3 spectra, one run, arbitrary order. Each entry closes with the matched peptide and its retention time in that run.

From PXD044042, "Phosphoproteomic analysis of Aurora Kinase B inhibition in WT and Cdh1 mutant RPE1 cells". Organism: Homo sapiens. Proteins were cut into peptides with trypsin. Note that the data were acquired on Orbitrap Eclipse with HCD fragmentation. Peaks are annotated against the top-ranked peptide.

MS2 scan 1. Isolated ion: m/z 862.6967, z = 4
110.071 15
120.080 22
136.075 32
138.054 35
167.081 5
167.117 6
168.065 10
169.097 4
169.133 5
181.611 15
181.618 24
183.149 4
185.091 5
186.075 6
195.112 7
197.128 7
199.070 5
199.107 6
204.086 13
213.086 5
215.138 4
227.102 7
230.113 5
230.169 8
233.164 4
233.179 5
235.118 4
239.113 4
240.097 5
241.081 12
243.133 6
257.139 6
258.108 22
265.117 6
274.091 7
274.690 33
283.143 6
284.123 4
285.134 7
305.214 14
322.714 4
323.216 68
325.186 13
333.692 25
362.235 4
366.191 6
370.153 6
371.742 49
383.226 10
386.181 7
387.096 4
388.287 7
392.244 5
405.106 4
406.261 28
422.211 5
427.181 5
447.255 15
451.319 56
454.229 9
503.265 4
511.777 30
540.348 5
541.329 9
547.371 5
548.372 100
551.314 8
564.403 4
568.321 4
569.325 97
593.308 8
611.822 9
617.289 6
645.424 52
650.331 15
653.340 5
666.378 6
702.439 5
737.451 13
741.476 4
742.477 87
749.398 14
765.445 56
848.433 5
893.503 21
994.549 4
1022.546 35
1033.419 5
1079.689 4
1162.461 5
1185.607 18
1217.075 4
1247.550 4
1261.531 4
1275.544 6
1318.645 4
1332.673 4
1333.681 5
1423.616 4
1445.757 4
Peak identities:
451.319,y1
548.372,y2
274.690,y2²⁺
645.424,y3
323.216,y3²⁺
742.477,y4
371.742,y4²⁺
406.261,b1
569.325,b2
666.378,b3
765.445,b4
893.503,b5
1022.546,b6
1185.607,b7
1332.673,b8
1445.757,b9
551.314,b2-H2O
541.329,a2
737.451,a4
994.549,a6
167.117,int PP-CO
169.133,int PV-CO
195.112,int PP
197.128,int PV
215.138,int LE-CO
230.113,int QE-CO
239.113,int TH
240.097,int QE-H2O
243.133,int LE
257.139,int HF-CO
258.108,int QE
285.134,int HF
325.186,int PVQ
370.153,int MTH
386.181,int THF
387.096,int EDC(+57.02)-H2O
405.106,int EDC(+57.02)
454.229,int PVQE
617.289,int PVQEY
110.071,immonium H
120.080,immonium F
136.075,immonium Y
305.214,tag ion
1333.681,b8+i
ID: (+304.21)-TYPVQEYFLEDC(+57.02)IQMTHFVPPPK(+304.21) 0.99
RT (min): 112.9

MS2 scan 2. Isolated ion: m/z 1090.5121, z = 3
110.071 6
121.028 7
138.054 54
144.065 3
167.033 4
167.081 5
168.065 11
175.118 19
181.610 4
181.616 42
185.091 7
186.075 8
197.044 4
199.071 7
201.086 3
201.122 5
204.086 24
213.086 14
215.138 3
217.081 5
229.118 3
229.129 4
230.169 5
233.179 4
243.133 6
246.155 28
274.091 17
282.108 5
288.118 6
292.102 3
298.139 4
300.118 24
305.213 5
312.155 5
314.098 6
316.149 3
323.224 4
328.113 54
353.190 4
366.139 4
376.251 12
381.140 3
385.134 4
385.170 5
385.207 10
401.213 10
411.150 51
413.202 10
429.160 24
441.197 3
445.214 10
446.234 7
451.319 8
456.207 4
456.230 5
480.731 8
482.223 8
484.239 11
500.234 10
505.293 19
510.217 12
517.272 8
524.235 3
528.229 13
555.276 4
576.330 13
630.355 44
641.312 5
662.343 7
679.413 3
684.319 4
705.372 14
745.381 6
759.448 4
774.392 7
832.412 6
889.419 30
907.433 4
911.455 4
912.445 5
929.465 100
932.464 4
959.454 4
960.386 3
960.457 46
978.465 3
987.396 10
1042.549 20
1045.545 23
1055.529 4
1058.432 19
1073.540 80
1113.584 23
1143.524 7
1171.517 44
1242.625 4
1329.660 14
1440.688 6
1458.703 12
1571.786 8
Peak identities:
175.118,y1
246.155,y2
446.234,y4
517.272,y5
630.355,y6
745.381,y7
832.412,y8
929.465,y9
1042.549,y10
1113.584,y11
1242.625,y12
1329.660,y13
1458.703,y14
1571.786,y15
376.251,b1
505.293,b2
576.330,b3
705.372,b4
987.396,b6
1058.432,b7
1171.517,b8
229.129,y2-NH3
911.455,y9-H2O
912.445,y9-NH3
456.230,y9-H2O²⁺
1440.688,y14-H2O
774.392,b5-H3PO4
889.419,b6-H3PO4
960.457,b7-H3PO4
1073.540,b8-H3PO4
1143.524,a8
167.081,int PS-H2O
185.091,int PS
199.071,int DT-H2O
201.086,int EA
201.122,int TV
213.086,int PD
215.138,int IE-CO
217.081,int DT
229.118,int DI
243.133,int IE
282.108,int PSD-H2O
288.118,int SEA
298.139,int DTV-H2O
300.118,int PSD
316.149,int DTV
328.113,int PDD
385.207,int IAAE
413.202,int LPSD
429.160,int PDDT
441.197,int LPDD
484.239,int PSDIA
528.229,int PDDTV
555.276,int PSDIAA
641.312,int PDDTVI
305.213,tag ion
ID: (+304.21)-AEAES(+79.97)DALPDDTVIESEALPSDIAAEAR 0.99
RT (min): 93.8

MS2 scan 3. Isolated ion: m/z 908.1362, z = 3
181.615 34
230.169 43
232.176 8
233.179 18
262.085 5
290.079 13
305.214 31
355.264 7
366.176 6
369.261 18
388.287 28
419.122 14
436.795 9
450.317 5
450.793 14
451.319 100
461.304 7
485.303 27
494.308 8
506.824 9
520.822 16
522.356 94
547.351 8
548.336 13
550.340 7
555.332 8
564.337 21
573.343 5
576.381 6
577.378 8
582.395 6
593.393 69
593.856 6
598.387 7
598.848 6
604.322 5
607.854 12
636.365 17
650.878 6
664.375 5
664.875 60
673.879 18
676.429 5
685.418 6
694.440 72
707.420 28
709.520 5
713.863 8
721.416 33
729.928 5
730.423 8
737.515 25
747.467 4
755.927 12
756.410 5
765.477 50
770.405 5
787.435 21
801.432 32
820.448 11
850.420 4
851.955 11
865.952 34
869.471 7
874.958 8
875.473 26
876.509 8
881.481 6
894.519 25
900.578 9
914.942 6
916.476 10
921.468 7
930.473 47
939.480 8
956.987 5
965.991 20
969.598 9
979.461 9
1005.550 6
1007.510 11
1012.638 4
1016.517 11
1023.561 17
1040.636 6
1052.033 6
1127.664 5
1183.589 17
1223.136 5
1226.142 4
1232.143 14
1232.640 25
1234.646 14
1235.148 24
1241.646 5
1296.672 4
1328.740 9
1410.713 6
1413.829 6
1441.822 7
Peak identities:
451.319,y1
522.356,y2
593.393,y3
694.440,y4
765.477,y5
894.519,y6
1023.561,y7
1183.589,y8
1296.672,y9
1410.713,y11
737.515,b1
369.261,b1²⁺
900.578,b2
450.793,b2²⁺
713.863,b8²⁺
770.405,b9²⁺
850.420,b10²⁺
914.942,b11²⁺
979.461,b12²⁺
676.429,y4-H2O
747.467,y5-H2O
876.509,y6-H2O
1005.550,y7-H2O
969.598,b3-H3PO4
485.303,b3-H3PO4²⁺
1040.636,b4-H3PO4
520.822,b4-H3PO4²⁺
1127.664,b5-H3PO4
564.337,b5-H3PO4²⁺
604.322,b5-H2O²⁺
607.854,b6-H3PO4²⁺
636.365,b7-H3PO4²⁺
1328.740,b8-H3PO4
664.875,b8-H3PO4²⁺
1441.822,b9-H3PO4
721.416,b9-H3PO4²⁺
801.432,b10-H3PO4²⁺
865.952,b11-H3PO4²⁺
930.473,b12-H3PO4²⁺
965.991,b13-H3PO4²⁺
1016.517,b14-H3PO4²⁺
1052.033,b15-H3PO4²⁺
709.520,a1
875.473,p-H3PO4³⁺
262.085,int C(+57.02)E-CO
290.079,int C(+57.02)E
419.122,int C(+57.02)EE
305.214,tag ion
ID: (+304.21)-K(+304.21)YS(+79.97)ASSGGLC(+57.02)EEATAAK(+304.21) 0.95
RT (min): 38.4